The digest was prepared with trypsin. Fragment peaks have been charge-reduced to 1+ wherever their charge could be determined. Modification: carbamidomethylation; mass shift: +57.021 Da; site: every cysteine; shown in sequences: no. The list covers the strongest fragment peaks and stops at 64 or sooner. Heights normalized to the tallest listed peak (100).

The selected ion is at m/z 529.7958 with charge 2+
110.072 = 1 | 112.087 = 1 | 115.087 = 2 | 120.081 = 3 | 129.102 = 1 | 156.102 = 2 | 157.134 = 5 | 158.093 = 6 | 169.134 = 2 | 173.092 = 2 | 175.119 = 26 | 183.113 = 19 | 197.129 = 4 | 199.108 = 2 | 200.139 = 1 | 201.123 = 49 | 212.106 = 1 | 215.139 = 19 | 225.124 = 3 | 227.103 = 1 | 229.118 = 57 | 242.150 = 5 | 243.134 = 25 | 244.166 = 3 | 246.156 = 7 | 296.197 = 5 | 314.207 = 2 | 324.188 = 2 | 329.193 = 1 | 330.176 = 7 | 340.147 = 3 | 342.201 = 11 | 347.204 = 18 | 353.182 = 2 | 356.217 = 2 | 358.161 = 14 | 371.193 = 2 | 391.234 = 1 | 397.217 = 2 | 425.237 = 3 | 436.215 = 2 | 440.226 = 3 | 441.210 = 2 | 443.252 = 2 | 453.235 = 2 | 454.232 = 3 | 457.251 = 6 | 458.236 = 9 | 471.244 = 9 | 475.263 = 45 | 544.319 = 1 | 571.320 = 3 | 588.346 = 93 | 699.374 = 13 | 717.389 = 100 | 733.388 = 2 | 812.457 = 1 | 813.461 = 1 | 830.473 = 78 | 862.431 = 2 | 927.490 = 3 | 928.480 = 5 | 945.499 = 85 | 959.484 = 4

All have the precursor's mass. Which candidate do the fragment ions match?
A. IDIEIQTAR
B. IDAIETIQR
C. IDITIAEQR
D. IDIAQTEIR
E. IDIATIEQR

Candidate A. Per candidate, the matched b and y ions number 11 for A, 4 for B, 7 for C, 6 for D and 6 for E.

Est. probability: 0.99
Explained peaks: 175.119 y1+; 246.156 y2+; 347.204 y3+; 475.263 y4+; 588.346 y5+; 717.389 y6+; 830.473 y7+; 945.499 y8+; 229.118 b2+; 342.201 b3+; 471.244 b4+; 158.093 y1-NH3+; 329.193 y3-H2O+; 330.176 y3-NH3+; 457.251 y4-H2O+; 458.236 y4-NH3+; 571.320 y5-NH3+; 699.374 y6-H2O+; 812.457 y7-H2O+; 927.490 y8-H2O+; 928.480 y8-NH3+; 324.188 b3-H2O+; 453.235 b4-H2O+; 201.123 a2+; 314.207 a3+; 443.252 a4+; 173.092 int(TA); 215.139 int(IE-CO); 225.124 int(IE-H2O); 242.150 int(IQ); 243.134 int(IE); 340.147 int(DIE-H2O); 353.182 int(EIQ-H2O); 356.217 int(IEI); 358.161 int(DIE); 371.193 int(EIQ); 112.087 imm. R-NH3; 813.461 y7-H2O+ iso1